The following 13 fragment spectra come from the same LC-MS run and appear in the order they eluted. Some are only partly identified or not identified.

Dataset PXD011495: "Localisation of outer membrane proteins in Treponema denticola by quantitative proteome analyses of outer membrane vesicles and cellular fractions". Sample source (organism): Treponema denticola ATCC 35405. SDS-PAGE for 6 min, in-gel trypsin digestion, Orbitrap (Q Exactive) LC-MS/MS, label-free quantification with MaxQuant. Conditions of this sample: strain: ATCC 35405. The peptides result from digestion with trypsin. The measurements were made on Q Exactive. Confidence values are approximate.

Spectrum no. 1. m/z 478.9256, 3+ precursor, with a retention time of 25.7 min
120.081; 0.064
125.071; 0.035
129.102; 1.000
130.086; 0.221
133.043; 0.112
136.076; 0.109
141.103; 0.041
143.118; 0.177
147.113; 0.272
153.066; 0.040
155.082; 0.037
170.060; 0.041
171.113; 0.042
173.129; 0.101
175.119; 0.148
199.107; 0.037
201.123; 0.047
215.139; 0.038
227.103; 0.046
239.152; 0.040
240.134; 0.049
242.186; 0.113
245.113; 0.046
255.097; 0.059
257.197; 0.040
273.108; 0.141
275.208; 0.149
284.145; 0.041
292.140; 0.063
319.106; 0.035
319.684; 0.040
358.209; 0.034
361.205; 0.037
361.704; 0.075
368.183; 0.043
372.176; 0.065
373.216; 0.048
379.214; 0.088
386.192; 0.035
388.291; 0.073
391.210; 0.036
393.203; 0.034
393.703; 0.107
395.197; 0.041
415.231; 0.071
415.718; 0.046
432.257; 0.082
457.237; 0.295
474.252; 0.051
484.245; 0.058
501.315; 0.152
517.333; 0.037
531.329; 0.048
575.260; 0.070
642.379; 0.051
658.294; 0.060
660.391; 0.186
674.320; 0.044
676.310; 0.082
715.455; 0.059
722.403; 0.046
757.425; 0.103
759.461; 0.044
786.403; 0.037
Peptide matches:
#1 KQTGC(cam)TVE(me)ELKK: leaning
#2 KQTGC(cam)TVEE(me)LKK: doubtful
Observed mass: 1433.755 Da
Labelled peaks (first sequence): 120.081 = b(2)-H2O++; 129.102 = y(1)-H2O; 130.086 = y(1)-NH3; 133.043 = Imm-C(cam); 147.113 = y(1); 239.152 = b(2)-H2O; 240.134 = b(2)-NH3; 257.197 = y(2)-H2O; 275.208 = y(2); 319.106 = internal TGC(cam); 358.209 = b(3); 368.183 = internal E(me)EL-H2O; 372.176 = internal VE(me)E; 386.192 = internal E(me)EL; 388.291 = y(3); 415.231 = b(4); 517.333 = y(4); 575.260 = b(5); 642.379 = y(5)-H2O; 658.294 = b(6)-H2O; 660.391 = y(5); 676.310 = b(6); 759.461 = y(6)

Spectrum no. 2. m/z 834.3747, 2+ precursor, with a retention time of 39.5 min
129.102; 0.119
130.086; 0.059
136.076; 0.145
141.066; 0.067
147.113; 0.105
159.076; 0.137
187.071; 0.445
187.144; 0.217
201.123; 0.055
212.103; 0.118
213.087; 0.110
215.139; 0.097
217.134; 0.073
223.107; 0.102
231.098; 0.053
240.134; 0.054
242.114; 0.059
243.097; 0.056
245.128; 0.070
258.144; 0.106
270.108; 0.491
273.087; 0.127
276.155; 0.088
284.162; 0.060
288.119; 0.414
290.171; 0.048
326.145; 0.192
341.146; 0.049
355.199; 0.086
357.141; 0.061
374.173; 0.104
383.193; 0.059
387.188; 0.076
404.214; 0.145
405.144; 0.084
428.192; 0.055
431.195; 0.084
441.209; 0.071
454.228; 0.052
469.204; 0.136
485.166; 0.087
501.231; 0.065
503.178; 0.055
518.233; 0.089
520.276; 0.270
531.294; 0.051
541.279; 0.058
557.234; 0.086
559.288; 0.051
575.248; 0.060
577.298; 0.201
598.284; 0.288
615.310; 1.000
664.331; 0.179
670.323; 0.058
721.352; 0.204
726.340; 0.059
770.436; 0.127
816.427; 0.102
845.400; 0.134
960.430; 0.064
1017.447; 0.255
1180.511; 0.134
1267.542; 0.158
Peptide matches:
#1 GETLSYGDTEPNNE(me)K: leaning
Observed mass: 1666.735 Da
Labelled peaks: 129.102 = y(1)-H2O; 130.086 = y(1)-NH3; 136.076 = Imm-Y; 147.113 = y(1); 159.076 = a(2); 187.071 = b(2); 187.144 = internal TL-CO; 201.123 = internal LS; 212.103 = internal PN; 213.087 = internal ET-H2O; 215.139 = internal TL; 231.098 = internal ET; 270.108 = b(3)-H2O; 288.119 = b(3); 290.171 = y(2); 326.145 = internal PNN; 341.146 = internal EPN; 383.193 = b(4)-H2O; 387.188 = y(3)-NH3; 404.214 = y(3); 469.204 = internal PNNE(me); 501.231 = y(4)-NH3; 598.284 = y(5)-NH3; 615.310 = y(5); 726.340 = y(6)-H2O; 845.400 = y(7); 960.430 = y(8); 1017.447 = y(9); 1180.511 = y(10); 1267.542 = y(11)

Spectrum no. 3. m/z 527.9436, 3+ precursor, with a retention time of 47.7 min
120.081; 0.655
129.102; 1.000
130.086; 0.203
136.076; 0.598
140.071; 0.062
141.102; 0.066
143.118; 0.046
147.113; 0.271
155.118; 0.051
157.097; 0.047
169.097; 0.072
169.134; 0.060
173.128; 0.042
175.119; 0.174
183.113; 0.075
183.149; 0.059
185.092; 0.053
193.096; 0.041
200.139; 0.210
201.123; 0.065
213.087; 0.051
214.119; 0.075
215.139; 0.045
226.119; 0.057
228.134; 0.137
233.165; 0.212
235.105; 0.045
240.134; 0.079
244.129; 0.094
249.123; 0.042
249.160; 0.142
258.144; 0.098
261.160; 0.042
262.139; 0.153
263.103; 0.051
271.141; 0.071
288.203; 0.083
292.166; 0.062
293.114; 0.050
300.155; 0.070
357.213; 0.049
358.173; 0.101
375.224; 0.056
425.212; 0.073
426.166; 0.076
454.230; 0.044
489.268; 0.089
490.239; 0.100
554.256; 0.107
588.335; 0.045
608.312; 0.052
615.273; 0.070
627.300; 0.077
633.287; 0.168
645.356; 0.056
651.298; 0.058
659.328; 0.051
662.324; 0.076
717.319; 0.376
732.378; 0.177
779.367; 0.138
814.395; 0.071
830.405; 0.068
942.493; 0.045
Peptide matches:
#1 ETYKEVVSGVNIDK isolated at M+1: confident
Calculated monoisotopic mass: 1579.8094 Da | Observed mass: 1580.809 Da (M+1 peak)
Labelled peaks: 129.102 = y(1)-H2O; 130.086 = y(1)-NH3; 136.076 = Imm-Y; 147.113 = y(1); 213.087 = b(2)-H2O; 244.129 = y(2)-H2O; 262.139 = y(2); 271.141 = internal GVN; 357.213 = y(3)-H2O; 358.173 = internal SGVN; 375.224 = y(3); 489.268 = y(4); 588.335 = y(5); 633.287 = b(5)-H2O; 645.356 = y(6); 651.298 = b(5)

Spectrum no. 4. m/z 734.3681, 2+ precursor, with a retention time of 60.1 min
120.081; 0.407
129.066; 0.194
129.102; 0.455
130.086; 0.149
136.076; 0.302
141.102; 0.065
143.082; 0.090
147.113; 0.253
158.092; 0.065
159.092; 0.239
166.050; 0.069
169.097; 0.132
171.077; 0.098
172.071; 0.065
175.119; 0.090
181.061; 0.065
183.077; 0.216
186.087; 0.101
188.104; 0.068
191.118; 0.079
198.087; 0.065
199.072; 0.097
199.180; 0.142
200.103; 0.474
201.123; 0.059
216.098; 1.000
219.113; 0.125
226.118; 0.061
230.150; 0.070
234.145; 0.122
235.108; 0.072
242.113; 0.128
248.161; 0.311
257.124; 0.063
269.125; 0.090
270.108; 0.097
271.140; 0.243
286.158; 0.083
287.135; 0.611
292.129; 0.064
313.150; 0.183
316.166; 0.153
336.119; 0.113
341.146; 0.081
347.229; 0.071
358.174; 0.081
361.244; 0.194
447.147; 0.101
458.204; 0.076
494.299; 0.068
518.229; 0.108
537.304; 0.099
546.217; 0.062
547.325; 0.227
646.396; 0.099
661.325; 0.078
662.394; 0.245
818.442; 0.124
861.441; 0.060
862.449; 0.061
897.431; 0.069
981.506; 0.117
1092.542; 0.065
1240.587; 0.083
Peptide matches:
#1 TNAAQYGDVWLTK isolated at M+1: confident
Calculated monoisotopic mass: 1465.7201 Da | Observed mass: 1466.722 Da (M+1 peak)
Labelled peaks: 129.102 = y(1)-H2O; 130.086 = y(1)-NH3; 136.076 = Imm-Y; 143.082 = internal AA; 147.113 = y(1); 158.092 = internal NA-CO; 159.092 = Imm-W; 186.087 = internal NA; 188.104 = a(2); 198.087 = b(2)-H2O; 199.072 = b(2)-NH3; 200.103 = internal AQ; 216.098 = b(2); 230.150 = y(2)-H2O; 248.161 = y(2); 257.124 = internal NAA; 269.125 = b(3)-H2O; 270.108 = b(3)-NH3; 271.140 = internal AAQ; 287.135 = b(3); 292.129 = internal QY; 336.119 = internal YGD; 341.146 = b(4)-NH3; 358.174 = b(4); 361.244 = y(3); 458.204 = internal GDVW; 547.325 = y(4); 646.396 = y(5); 818.442 = y(7); 981.506 = y(8); 1092.542 = y(9)-NH3

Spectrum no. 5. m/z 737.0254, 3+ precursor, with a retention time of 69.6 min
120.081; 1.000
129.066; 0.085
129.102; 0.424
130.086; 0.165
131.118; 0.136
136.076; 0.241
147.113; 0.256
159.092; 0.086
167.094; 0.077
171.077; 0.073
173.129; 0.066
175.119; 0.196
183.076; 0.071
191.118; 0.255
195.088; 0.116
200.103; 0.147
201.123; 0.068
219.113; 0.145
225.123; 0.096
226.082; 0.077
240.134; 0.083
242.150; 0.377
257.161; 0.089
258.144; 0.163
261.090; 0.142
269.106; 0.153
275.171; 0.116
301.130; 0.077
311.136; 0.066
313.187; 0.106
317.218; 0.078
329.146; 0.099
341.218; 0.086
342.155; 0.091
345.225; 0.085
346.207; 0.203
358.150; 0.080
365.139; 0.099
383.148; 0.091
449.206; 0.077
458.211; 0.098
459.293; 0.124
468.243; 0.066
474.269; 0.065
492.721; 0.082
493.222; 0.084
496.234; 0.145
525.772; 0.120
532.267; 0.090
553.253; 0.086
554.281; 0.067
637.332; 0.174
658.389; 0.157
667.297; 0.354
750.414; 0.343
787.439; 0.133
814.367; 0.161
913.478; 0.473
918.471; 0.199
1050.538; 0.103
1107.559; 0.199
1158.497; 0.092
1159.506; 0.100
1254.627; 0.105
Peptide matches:
#1 HMNIGNFTSSSIMEAQLAQK isolated at M+2: confident
Calculated monoisotopic mass: 2206.0511 Da | Observed mass: 2208.054 Da (M+2 peak)
Labelled peaks: 120.081 = Imm-F; 129.102 = y(1)-H2O; 130.086 = y(1)-NH3; 147.113 = y(1); 173.129 = internal SI-CO; 200.103 = internal AQ; 201.123 = internal SI; 242.150 = internal QL; 257.161 = y(2)-H2O; 258.144 = y(2)-NH3; 261.090 = internal ME; 269.106 = b(2); 275.171 = y(2); 311.136 = internal EAQ-H2O; 313.187 = internal AQL; 329.146 = internal EAQ; 346.207 = y(3); 365.139 = b(3)-H2O; 383.148 = b(3); 449.206 = b(8)-H2O++; 458.211 = b(8)++; 459.293 = y(4); 492.721 = b(9)-H2O++; 493.222 = b(9)-H2O++ 13C; 496.234 = b(4); 553.253 = b(5); 658.389 = y(6); 667.297 = b(6); 814.367 = b(7); 918.471 = y(8); 1158.497 = b(11)-H2O; 1159.506 = b(11)-H2O 13C

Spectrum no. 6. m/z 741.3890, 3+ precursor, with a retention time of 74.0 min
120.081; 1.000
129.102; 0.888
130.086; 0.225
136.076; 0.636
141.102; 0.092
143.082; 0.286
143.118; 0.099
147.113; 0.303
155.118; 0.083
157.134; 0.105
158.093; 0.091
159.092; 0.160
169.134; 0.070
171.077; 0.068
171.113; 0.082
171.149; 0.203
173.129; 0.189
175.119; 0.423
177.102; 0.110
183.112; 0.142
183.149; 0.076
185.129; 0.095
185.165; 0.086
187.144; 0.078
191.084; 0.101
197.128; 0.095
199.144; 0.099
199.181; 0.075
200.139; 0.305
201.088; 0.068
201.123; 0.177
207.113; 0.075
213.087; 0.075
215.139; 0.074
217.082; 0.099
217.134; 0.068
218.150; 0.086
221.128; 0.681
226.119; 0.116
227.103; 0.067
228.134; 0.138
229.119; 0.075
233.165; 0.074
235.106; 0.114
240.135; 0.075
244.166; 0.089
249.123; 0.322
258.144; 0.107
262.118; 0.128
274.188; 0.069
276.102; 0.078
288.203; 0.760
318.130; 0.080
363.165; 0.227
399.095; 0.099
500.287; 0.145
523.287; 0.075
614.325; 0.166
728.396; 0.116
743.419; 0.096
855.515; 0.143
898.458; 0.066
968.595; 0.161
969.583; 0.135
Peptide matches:
#1 TFNIAGMGM(ox)SNIIIKNPDIR isolated at M+1: tentative
#2 TFNIAGM(ox)GMSNIIIKNPDIR isolated at M+1: tentative
Observed mass: 2221.145 Da (M+1 peak)
Labelled peaks (first sequence): 120.081 = Imm-F; 158.093 = y(1)-NH3; 175.119 = y(1); 221.128 = a(2); 249.123 = b(2); 288.203 = y(2); 363.165 = b(3); 500.287 = y(4); 614.325 = y(5); 968.595 = y(8)

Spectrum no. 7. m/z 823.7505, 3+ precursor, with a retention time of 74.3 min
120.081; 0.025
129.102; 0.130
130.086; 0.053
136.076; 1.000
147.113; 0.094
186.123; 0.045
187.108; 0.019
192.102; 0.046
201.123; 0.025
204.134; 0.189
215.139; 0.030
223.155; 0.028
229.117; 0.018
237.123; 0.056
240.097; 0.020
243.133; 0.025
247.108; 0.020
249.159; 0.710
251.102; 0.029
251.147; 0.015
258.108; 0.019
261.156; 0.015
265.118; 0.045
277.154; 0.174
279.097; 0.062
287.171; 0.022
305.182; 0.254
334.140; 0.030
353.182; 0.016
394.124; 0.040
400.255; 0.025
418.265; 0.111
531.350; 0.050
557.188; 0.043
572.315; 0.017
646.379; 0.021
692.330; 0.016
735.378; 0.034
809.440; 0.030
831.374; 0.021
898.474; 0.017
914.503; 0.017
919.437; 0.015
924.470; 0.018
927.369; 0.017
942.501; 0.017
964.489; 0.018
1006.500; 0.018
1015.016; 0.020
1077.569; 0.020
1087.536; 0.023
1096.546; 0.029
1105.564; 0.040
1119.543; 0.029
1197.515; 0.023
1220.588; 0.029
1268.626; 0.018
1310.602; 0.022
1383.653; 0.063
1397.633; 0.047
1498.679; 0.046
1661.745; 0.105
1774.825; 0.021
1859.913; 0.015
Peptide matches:
#1 YIYTSLNRPSSVYDYDILTGK isolated at M+1: confident
Calculated monoisotopic mass: 2467.2271 Da | Observed mass: 2468.230 Da (M+1 peak)
Labelled peaks: 129.102 = y(1)-H2O; 130.086 = y(1)-NH3; 136.076 = Imm-Y; 147.113 = y(1); 186.123 = y(2)-H2O; 187.108 = y(2)-NH3; 201.123 = y(4)-NH3++; 204.134 = y(2); 215.139 = internal LT; 229.117 = internal DI; 237.123 = internal YT-CO; 247.108 = internal YT-H2O; 249.159 = a(2); 251.102 = internal YD-CO; 265.118 = internal YT; 277.154 = b(2); 279.097 = internal YD; 287.171 = y(3)-H2O; 305.182 = y(3); 394.124 = internal DYD; 400.255 = y(4)-H2O; 418.265 = y(4); 531.350 = y(5); 557.188 = internal YDYD; 646.379 = y(6); 809.440 = y(7); 924.470 = y(8); 964.489 = y(17)++; 1006.500 = y(18)-NH3++; 1015.016 = y(18)++; 1087.536 = y(9); 1096.546 = y(19)++

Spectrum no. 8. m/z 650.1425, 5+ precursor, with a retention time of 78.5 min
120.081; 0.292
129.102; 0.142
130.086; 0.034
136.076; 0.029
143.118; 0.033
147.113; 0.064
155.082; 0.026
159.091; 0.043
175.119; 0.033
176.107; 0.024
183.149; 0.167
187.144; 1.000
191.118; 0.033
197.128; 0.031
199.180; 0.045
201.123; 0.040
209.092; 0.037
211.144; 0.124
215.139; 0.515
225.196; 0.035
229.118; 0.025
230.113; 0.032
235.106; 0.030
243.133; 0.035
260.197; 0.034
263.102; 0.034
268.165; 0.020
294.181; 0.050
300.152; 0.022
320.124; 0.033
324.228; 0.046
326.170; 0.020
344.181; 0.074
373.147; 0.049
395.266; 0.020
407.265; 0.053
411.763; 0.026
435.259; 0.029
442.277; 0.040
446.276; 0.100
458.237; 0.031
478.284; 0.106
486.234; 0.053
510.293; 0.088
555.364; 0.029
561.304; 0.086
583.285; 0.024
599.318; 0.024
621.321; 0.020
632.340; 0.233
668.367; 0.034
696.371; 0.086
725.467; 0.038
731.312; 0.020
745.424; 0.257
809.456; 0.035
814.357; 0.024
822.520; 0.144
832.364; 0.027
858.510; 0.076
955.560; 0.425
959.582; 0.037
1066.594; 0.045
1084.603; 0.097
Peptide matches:
#1 AFM(ox)HLDTVFTQIDFDKFTIHPGILGPLR isolated at M+1: fairly confident
Calculated monoisotopic mass: 3244.6743 Da | Observed mass: 3245.676 Da (M+1 peak)
Labelled peaks: 120.081 = Imm-F; 175.119 = y(1); 191.118 = a(2); 411.763 = y(8)++; 442.277 = y(4); 555.364 = y(5); 725.467 = y(7); 731.312 = b(6); 814.357 = b(7)-H2O; 822.520 = y(8); 832.364 = b(7); 959.582 = y(9); 1084.603 = y(19)++

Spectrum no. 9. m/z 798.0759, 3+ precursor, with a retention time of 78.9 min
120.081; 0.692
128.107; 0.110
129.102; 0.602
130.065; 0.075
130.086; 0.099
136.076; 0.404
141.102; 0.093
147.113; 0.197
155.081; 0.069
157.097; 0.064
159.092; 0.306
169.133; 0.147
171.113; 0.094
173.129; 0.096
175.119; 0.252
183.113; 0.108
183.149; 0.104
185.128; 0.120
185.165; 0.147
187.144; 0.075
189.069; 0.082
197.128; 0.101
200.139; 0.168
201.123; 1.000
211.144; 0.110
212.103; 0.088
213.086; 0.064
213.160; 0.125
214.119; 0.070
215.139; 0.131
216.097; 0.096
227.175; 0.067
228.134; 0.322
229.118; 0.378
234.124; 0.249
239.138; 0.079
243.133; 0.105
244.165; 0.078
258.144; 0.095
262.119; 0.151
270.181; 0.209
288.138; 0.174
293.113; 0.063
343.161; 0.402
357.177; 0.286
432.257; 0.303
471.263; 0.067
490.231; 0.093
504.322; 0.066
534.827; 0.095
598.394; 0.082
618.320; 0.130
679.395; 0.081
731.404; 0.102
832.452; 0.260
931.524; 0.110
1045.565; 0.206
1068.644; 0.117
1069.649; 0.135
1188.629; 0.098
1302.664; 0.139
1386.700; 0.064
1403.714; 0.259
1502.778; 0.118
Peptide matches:
#1 DINFMGVIVTNE(me)NVTLADKER: fairly confident
Calculated monoisotopic mass: 2391.2104 Da | Observed mass: 2391.206 Da
Labelled peaks: 120.081 = Imm-F; 129.102 = internal GV-CO; 157.097 = internal GV; 175.119 = y(1); 185.128 = internal LA; 185.165 = internal VI-CO; 187.144 = internal TL-CO; 189.069 = internal MG; 197.128 = internal TL-H2O; 200.139 = internal IN-CO; 201.123 = a(2); 213.160 = internal VI; 214.119 = internal NV; 215.139 = internal TL; 216.097 = internal TN; 228.134 = internal IN; 229.118 = b(2); 234.124 = internal NF-CO; 258.144 = internal KE; 262.119 = internal NF; 270.181 = internal GVI; 288.138 = internal MGV; 343.161 = b(3); 357.177 = internal E(me)NV; 432.257 = y(3); 490.231 = b(4); 618.320 = y(5); 731.404 = y(6); 832.452 = y(7); 931.524 = y(8); 1045.565 = y(9); 1188.629 = y(10); 1302.664 = y(11); 1403.714 = y(12); 1502.778 = y(13)

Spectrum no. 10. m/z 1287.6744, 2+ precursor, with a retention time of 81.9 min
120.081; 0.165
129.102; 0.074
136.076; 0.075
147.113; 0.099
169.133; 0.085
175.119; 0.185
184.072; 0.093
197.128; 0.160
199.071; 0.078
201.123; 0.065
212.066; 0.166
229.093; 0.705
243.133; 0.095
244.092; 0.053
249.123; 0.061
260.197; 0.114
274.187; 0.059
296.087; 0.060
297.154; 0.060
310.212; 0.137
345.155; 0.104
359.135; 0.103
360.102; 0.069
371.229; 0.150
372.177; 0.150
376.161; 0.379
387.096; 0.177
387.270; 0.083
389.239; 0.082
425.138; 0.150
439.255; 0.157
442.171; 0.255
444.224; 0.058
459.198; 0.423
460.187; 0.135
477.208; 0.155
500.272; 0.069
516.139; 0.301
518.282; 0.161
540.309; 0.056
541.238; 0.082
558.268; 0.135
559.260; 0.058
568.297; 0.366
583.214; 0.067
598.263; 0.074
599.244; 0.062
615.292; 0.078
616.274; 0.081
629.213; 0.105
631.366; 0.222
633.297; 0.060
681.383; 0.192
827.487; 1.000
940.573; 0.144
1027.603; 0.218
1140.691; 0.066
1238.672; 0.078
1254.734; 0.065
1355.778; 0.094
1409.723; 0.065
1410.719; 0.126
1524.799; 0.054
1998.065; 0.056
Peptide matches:
#1 NNFTVGIEDDITNLSLPVLEEIK isolated at M+1: confident
Calculated monoisotopic mass: 2572.3272 Da | Observed mass: 2573.334 Da (M+1 peak)
Labelled peaks: 120.081 = Imm-F; 129.102 = y(1)-H2O; 147.113 = y(1); 169.133 = internal PV-CO; 197.128 = internal PV; 201.123 = internal TV; 212.066 = b(2)-NH3; 229.093 = b(2); 243.133 = internal IE; 249.123 = internal FT; 260.197 = y(2); 310.212 = internal LPV; 359.135 = b(3)-NH3; 360.102 = internal EDD; 371.229 = y(3)-H2O; 372.177 = internal LEE; 376.161 = b(3); 389.239 = y(3); 439.255 = internal PVLE; 459.198 = b(4)-H2O; 460.187 = b(4)-NH3; 477.208 = b(4); 500.272 = y(4)-H2O; 518.282 = y(4); 558.268 = b(5)-H2O; 568.297 = internal PVLEE; 615.292 = b(6)-H2O; 616.274 = b(6)-NH3; 631.366 = y(5); 633.297 = b(6); 681.383 = internal PVLEEI; 827.487 = y(7); 940.573 = y(8); 1027.603 = y(9); 1140.691 = y(10); 1254.734 = y(11); 1355.778 = y(12); 1998.065 = y(18)

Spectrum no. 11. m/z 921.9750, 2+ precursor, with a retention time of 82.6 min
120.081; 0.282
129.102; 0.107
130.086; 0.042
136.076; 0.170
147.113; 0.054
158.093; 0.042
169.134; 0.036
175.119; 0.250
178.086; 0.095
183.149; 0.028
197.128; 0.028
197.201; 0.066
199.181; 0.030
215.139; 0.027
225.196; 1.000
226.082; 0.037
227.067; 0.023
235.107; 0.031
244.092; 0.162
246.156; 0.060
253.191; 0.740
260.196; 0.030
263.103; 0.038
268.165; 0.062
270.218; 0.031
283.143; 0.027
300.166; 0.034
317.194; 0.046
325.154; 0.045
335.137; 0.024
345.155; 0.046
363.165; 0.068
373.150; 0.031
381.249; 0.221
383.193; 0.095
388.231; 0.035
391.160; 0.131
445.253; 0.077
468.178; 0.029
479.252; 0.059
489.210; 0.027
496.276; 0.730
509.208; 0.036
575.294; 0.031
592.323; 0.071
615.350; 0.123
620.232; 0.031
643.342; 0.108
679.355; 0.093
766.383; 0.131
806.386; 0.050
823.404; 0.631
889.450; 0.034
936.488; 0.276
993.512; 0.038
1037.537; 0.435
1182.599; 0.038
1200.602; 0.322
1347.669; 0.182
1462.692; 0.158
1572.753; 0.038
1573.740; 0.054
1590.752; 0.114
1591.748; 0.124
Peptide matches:
#1 (+26)-ILQDFYTIGSSFGAAAR: leaning
Observed mass: 1841.935 Da
Labelled peaks: 120.081 = Imm-F; 136.076 = Imm-Y; 158.093 = y(1)-NH3; 175.119 = y(1); 197.128 = internal TI-H2O; 215.139 = internal TI; 225.196 = a(2); 235.107 = internal SF; 244.092 = internal QD; 246.156 = y(2); 253.191 = b(2); 263.103 = internal DF; 300.166 = y(3)-NH3; 317.194 = y(3); 363.165 = internal SFGA; 381.249 = b(3); 388.231 = y(4); 391.160 = internal QDF; 445.253 = y(5); 479.252 = b(4)-NH3; 496.276 = b(4); 575.294 = y(6)-NH3; 592.323 = y(6); 615.350 = a(5); 643.342 = b(5); 679.355 = y(7); 766.383 = y(8); 806.386 = y(9)-NH3; 823.404 = y(9); 889.450 = b(7)-H2O; 936.488 = y(10); 1037.537 = y(11); 1182.599 = y(12)-H2O; 1200.602 = y(12); 1347.669 = y(13); 1462.692 = y(14); 1572.753 = y(15)-H2O; 1573.740 = y(15)-NH3; 1590.752 = y(15); 1591.748 = y(15) 13C

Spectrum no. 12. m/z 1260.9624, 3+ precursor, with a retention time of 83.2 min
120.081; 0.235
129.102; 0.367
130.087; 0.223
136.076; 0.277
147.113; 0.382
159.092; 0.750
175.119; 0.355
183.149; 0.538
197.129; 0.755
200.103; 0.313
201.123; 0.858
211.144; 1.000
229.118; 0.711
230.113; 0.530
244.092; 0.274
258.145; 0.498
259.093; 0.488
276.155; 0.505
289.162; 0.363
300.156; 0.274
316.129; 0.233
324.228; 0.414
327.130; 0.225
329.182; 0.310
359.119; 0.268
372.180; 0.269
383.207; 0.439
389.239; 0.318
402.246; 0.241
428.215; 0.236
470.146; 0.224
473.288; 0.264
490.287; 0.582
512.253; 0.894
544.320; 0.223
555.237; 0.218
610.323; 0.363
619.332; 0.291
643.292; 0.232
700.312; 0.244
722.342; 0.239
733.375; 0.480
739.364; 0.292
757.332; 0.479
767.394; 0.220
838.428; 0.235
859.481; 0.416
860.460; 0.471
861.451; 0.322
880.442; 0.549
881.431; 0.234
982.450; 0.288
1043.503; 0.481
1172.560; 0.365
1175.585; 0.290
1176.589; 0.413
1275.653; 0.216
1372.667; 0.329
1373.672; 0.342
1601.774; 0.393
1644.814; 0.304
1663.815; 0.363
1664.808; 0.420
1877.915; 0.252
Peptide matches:
#1 DIAQGEGDLTVQLPLIGNDEVTQLSEYFNETIEK isolated at M+2: fairly confident
Calculated monoisotopic mass: 3777.8473 Da | Observed mass: 3779.865 Da (M+2 peak)
Labelled peaks: 120.081 = Imm-F; 129.102 = y(1)-H2O; 130.087 = y(1)-NH3; 136.076 = Imm-Y; 147.113 = y(1); 201.123 = a(2); 229.118 = b(2); 244.092 = internal GEG; 258.145 = y(2)-H2O; 276.155 = y(2); 300.156 = b(3); 324.228 = internal LPL; 329.182 = internal TVQ; 359.119 = internal NDE; 389.239 = y(3); 428.215 = b(4); 490.287 = y(4); 610.323 = internal PLIGND; 619.332 = y(5); 733.375 = y(6); 880.442 = y(7); 982.450 = b(10)-H2O; 1043.503 = y(8); 1172.560 = y(9); 1372.667 = y(11); 1373.672 = y(11) 13C; 1601.774 = y(13)

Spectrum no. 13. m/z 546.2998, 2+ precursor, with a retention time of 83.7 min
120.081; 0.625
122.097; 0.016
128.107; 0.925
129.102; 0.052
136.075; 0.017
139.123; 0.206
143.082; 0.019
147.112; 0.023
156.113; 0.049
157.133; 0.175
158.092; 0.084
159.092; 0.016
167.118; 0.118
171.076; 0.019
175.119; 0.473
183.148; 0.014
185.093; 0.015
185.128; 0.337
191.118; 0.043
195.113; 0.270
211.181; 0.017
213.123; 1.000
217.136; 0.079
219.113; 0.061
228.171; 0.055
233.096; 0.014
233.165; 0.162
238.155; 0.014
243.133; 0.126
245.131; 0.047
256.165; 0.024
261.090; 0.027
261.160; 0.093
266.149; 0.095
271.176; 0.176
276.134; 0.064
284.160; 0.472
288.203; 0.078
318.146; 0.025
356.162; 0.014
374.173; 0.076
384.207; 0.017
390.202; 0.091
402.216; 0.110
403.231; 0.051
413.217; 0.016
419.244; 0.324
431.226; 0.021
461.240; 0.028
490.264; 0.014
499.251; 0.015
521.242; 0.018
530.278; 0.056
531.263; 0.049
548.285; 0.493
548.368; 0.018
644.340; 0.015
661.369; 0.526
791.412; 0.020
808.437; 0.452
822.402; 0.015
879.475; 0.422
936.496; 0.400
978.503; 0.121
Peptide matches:
#1 (ac)-IGAFIEMLR: fairly confident
Calculated monoisotopic mass: 1090.5845 Da | Observed mass: 1090.585 Da
Labelled peaks: 120.081 = Imm-F; 128.107 = a(1); 158.092 = y(1)-NH3; 175.119 = y(1); 185.128 = a(2); 191.118 = internal AF-CO; 195.113 = b(2)-H2O; 213.123 = b(2); 217.136 = internal ML-CO; 219.113 = internal AF; 233.096 = internal EM-CO; 233.165 = internal FI-CO; 243.133 = internal IE; 245.131 = internal ML; 256.165 = a(3); 261.090 = internal EM; 261.160 = internal FI; 266.149 = b(3)-H2O; 271.176 = y(2)-NH3; 276.134 = internal GAF; 284.160 = b(3); 288.203 = y(2); 356.162 = internal IEM-H2O; 374.173 = internal IEM; 390.202 = internal FIE; 402.216 = y(3)-NH3; 403.231 = a(4); 413.217 = b(4)-H2O; 419.244 = y(3); 431.226 = b(4); 461.240 = internal AFIE; 521.242 = internal FIEM; 530.278 = y(4)-H2O; 531.263 = y(4)-NH3; 548.285 = y(4); 644.340 = y(5)-NH3; 661.369 = y(5); 791.412 = y(6)-NH3; 808.437 = y(6); 879.475 = y(7); 936.496 = y(8)